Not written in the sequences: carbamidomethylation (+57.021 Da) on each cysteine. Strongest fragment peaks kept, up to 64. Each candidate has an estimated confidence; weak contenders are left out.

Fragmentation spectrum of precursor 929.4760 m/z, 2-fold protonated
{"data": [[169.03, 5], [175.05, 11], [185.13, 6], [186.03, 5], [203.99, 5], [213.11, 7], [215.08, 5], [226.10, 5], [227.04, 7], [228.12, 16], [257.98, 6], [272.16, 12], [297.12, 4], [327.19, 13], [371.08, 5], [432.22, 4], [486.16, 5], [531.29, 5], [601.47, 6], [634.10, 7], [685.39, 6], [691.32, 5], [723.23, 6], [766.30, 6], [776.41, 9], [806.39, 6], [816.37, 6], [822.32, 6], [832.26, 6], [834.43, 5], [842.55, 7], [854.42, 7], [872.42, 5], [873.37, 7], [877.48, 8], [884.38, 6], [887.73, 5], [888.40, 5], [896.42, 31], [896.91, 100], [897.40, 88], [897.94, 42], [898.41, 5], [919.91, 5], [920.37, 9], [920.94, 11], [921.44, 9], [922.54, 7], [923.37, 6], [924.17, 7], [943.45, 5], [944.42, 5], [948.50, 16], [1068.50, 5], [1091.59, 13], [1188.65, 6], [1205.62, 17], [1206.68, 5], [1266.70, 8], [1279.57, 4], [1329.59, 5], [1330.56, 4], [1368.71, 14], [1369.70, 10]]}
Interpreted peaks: 175.05 y1, 272.16 y2, 371.08 y3, 776.41 y7, 877.48 y8, 948.50 y9, 1091.59 y10, 1205.62 y11, 1368.71 y12, 228.12 b2, 327.19 b3, 1188.65 y11-NH3, 920.37 precursor-H2O 2+, 921.44 precursor-NH3 2+, 1206.68 y11 isotope, 1369.70 y12 isotope
Peptide: INVYYNE(+14.02)ATGGKYVPR (90%)
Mods: methylation on E7
Elemental formula: C85H128N22O25
Bond coverage: 11 of 15
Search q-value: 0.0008
Measured neutral mass: 1856.937 Da
Residues whose order the peaks leave open: I1-N2, G10-Y13

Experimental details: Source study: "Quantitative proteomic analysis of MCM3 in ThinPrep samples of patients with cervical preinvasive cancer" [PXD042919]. Species: Homo sapiens. The sample: material: cervical cytology cells (ThinPrep liquid-based sample); method: Orbitrap Fusion, DDA. The enzyme used for digestion was trypsin. Fragments were measured at unit resolution, so match them within 0.5 m/z.